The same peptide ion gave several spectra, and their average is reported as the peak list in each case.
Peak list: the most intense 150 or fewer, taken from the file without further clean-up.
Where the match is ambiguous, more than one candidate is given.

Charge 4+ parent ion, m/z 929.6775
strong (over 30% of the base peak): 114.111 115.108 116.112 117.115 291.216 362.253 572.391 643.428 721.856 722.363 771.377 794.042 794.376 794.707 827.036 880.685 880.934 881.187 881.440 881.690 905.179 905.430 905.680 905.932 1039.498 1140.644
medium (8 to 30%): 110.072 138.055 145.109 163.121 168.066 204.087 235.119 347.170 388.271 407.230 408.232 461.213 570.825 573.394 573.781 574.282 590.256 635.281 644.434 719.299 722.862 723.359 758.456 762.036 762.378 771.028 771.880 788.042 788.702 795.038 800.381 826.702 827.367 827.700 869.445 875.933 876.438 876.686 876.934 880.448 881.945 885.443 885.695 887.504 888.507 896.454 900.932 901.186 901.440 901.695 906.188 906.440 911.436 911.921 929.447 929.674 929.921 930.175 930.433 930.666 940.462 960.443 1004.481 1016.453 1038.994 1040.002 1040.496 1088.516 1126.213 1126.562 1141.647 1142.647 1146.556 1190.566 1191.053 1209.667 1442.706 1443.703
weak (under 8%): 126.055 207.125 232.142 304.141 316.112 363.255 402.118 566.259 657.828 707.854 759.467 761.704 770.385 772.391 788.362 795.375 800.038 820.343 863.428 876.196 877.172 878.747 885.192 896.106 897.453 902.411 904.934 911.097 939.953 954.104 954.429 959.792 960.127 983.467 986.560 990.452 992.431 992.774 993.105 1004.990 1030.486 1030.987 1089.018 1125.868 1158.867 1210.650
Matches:
1. [iTRAQ4plex]-SDNEETLGRPAQPPNAGES[Phospho]PHS[Phospho]PGVEDAPIAK[iTRAQ4plex]: very strong, 99%
Theoretical neutral mass: 3714.6808 Da
Peak assignments:
mz,ion
905.430,prec-H3PO4^4+ isotope
905.680,prec-H3PO4^4+ 2nd isotope
572.391,y4
116.112,reporter
114.111,reporter
905.179,prec-H3PO4^4+
643.428,y5
721.856,b12^2+
1140.644,y10
362.253,y2
291.216,y1
905.932,prec-H3PO4^4+ 3rd isotope
117.115,reporter
722.363,b12^2+ isotope
115.108,reporter
771.377,y13^2+
1039.498,b19-H3PO4^2+ isotope
1141.647,y10 isotope
929.921,prec^4+ isotope
1040.002,b19-H3PO4^2+ 2nd isotope
1038.994,b19-H3PO4^2+
722.862,b12^2+ 2nd isotope
930.175,prec^4+ 2nd isotope
887.504,y7
1442.706,b12
347.170,b2
235.119,int(PH)
758.456,y6
573.394,y4 isotope
573.781,b9^2+
930.433,prec^4+ 3rd isotope
644.434,y5 isotope
145.109,cleaved tag
1443.703,b12 isotope
590.256,b4
1209.667,y11-H3PO4
110.072,immonium H
771.880,y13^2+ isotope
929.674,prec^4+
570.825,y10^2+
719.299,b5
1142.647,y10 2nd isotope
574.282,b9^2+ isotope
1088.516,y20-H3PO4^2+
1040.496,b19-H3PO4^2+ 3rd isotope
875.933,b15^2+
461.213,b3
888.507,y7 isotope
940.462,b17^2+ isotope
723.359,b12^2+ 3rd isotope
1004.481,b18^2+
1146.556,b9
657.828,b11^2+
316.112,int(EDA)
1210.650,y11-H3PO4 isotope
986.560,y8
566.259,int(PPNAGE)
772.391,y13^2+ 2nd isotope
402.118,int(S[Phospho]PH)
939.953,b17^2+
770.385,b13^2+
207.125,int(PH-CO)
820.343,b6
1004.990,b18^2+ isotope
1089.018,y20-H3PO4^2+ isotope
759.467,y6 isotope
232.142,b1
363.255,y2 isotope
990.452,b8

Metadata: Sample: Mus musculus. Fragmentation was carried out by HCD.